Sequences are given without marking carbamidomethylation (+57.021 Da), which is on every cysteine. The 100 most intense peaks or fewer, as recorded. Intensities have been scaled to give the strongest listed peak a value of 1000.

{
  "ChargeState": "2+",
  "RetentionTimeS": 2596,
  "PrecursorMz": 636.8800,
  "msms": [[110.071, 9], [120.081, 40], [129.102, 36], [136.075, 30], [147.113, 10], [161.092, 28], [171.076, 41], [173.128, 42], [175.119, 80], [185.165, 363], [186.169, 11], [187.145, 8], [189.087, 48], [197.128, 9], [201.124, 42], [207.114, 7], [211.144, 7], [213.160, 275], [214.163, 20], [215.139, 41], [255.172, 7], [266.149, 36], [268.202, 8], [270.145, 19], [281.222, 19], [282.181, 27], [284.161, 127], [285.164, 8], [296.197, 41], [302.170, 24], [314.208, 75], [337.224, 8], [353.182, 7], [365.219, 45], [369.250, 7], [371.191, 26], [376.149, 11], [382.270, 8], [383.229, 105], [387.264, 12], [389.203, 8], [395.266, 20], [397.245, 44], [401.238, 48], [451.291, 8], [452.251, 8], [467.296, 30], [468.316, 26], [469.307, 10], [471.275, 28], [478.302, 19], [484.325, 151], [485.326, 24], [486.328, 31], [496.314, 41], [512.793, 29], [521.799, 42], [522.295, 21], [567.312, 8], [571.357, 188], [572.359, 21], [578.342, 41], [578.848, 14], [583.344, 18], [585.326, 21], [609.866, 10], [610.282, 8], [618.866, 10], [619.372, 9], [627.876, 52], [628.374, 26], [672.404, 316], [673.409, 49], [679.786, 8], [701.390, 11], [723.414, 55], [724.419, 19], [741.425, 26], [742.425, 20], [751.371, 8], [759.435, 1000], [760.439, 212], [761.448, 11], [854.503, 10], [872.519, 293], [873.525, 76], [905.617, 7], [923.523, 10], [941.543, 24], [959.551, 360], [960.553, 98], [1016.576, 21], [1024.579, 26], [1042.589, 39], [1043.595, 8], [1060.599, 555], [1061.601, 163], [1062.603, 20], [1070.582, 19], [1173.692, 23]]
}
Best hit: VLTSLSTSPLVR - 0.99
Modifications: none
Molecular formula: C56H101N15O18
Calculated mass: 1271.7449 Da
Mass error: +0.4 ppm
Protein match: Zinc finger protein 704 (ZNF704, Q6ZNC4)
Location: 90-101
Organism: Homo sapiens
Order not shown by the fragments: P9-V11
Ions assigned:
759.435 y7
1060.599 y10
185.165 a2
959.551 y9
672.404 y6
872.519 y8
213.160 b2
760.439 y7+i
571.357 y5
1061.601 y10+i
484.325 y4
284.161 LTS-H2O internal
383.229 b4-H2O
960.553 y9+i
175.119 y1
873.525 y8+i
314.208 b3
627.876 precursor-H2O²⁺
673.409 y6+i
401.238 b4
189.087 TS internal
397.245 SPLV internal
521.799 y10-H2O²⁺
173.128 SL-CO internal
201.124 SL internal
296.197 b3-H2O
496.314 b5-H2O
215.139 LT internal
578.342 y11-H2O²⁺
171.076 TS-H2O internal
1042.589 y10-H2O
467.296 y4-NH3
471.275 y9-H2O²⁺
161.092 TS-CO internal
741.425 y7-H2O
628.374 precursor-H2O²⁺+i
941.543 y9-H2O
485.326 y4+i
302.170 LTS internal
1173.692 y11
572.359 y5+i
214.163 b2+i
742.425 y7-H2O+i
1062.603 y10+2i
583.344 b6-H2O
578.848 y11-H2O²⁺+i
186.169 a2+i
761.448 y7+2i
854.503 y8-H2O
197.128 LT-H2O internal
285.164 LTS-H2O internal+i
389.203 TSLS internal
187.145 LT-CO internal
1043.595 y10-H2O+i
211.144 PL internal

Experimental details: Organism(s): Homo sapiens. Fragmentation | HCD.